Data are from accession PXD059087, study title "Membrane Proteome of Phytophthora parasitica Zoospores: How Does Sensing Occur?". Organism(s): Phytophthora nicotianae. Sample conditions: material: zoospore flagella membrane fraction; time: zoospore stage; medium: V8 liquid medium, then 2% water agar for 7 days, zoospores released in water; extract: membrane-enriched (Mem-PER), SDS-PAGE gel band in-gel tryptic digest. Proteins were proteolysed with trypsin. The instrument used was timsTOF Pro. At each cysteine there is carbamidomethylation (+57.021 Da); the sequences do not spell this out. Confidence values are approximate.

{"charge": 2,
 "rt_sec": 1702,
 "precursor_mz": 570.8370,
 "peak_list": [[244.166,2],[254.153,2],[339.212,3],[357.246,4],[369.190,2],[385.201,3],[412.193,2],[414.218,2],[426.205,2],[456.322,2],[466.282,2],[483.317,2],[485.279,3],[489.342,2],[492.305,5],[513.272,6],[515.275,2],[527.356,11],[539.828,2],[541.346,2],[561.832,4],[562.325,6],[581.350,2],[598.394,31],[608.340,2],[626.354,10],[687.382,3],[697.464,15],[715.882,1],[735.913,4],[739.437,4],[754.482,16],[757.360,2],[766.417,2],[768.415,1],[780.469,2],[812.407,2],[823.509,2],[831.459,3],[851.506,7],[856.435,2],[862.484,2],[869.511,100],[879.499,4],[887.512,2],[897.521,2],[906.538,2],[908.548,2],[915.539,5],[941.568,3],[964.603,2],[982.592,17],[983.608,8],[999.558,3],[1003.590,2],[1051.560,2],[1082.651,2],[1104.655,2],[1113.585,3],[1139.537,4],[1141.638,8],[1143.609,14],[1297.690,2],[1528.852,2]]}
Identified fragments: 244.166 -> y2 | 357.246 -> y3 | 456.322 -> y4 | 527.356 -> y5 | 598.394 -> y6 | 697.464 -> y7 | 754.482 -> y8 | 869.511 -> y9 | 982.592 -> y10 | 254.153 -> b3-H2O | 426.205 -> b5-H2O | 766.417 -> b9-H2O | 879.499 -> b10-H2O | 561.832 -> precursor-H2O²⁺ | 562.325 -> precursor-NH3²⁺
Top candidate: GTLN(deam)GVAAVLPK (almost certain, 99%)
Formula: C51H89N13O16; Monoisotopic mass: 1139.6550 Da; Precursor error: +3.9 ppm; Backbone bonds with an ion: 9 of 11; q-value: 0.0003